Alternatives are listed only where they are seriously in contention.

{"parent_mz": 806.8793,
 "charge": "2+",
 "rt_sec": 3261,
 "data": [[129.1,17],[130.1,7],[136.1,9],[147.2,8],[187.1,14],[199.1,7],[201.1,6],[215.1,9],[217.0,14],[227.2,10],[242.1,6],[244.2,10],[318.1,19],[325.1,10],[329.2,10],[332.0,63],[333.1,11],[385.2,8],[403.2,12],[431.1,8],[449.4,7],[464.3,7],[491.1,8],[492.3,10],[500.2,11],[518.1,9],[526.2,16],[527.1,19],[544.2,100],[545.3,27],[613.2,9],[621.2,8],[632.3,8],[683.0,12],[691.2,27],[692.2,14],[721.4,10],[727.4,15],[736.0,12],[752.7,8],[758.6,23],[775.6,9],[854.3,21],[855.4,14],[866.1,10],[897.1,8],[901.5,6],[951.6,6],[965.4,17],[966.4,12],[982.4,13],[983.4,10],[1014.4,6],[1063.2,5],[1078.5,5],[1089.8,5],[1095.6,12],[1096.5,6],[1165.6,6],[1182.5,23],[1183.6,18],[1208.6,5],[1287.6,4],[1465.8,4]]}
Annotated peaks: y1 = 147.2, y3 = 318.1, y5 = 544.2, y6 = 691.2, y7 = 854.3, y8 = 982.4, y9 = 1095.6, y10 = 1182.5, b2 = 217.0, b3 = 332.0, b4 = 431.1, b5 = 518.1, y2-NH3 = 187.1, y5-H2O = 526.2, y5-NH3 = 527.1, y8-NH3 = 965.4, y9-NH3 = 1078.5, y10-NH3 = 1165.6, y11-H2O(2+) = 632.3, b2-H2O = 199.1, b5-H2O = 500.2, b6-H2O = 613.2, a4 = 403.2, imm Y = 136.1, y5 13C = 545.3, y6 13C = 692.2, y7 13C = 855.4, y8-NH3 13C = 966.4, y8 13C = 983.4, y9 13C = 1096.5, y10 13C = 1183.6
Interpretation: TDDVSLQYFPENGK, 99%
PTMs: none
Elemental formula: C71H105N17O26
Theoretical neutral mass: 1611.7417 Da
Precursor error: +1.5 ppm
Matched intensity: 65%
Bonds covered: 10 of 13
Source protein: Sodium/potassium-transporting ATPase subunit beta (atp1b3.L, Q7ZWT4)
Position in protein: 195-208
Observed mass: 1611.744 Da
Order not fixed by the main ion series: T1-D2, P10-E11, N12-G13

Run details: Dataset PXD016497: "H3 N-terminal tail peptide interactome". Organism: Xenopus laevis. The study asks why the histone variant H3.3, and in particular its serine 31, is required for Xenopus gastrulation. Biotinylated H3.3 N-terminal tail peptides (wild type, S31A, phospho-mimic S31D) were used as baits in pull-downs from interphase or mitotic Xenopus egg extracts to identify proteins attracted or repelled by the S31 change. Recorded for this sample: material: egg extract; extract: biotinylated H3.3 N-terminal tail peptide pull-down, streptavidin beads. Proteolysis was carried out with trypsin. MS/MS on Orbitrap Fusion, fragmentation by HCD. Fragments were measured at unit resolution, so match them within 0.5 m/z.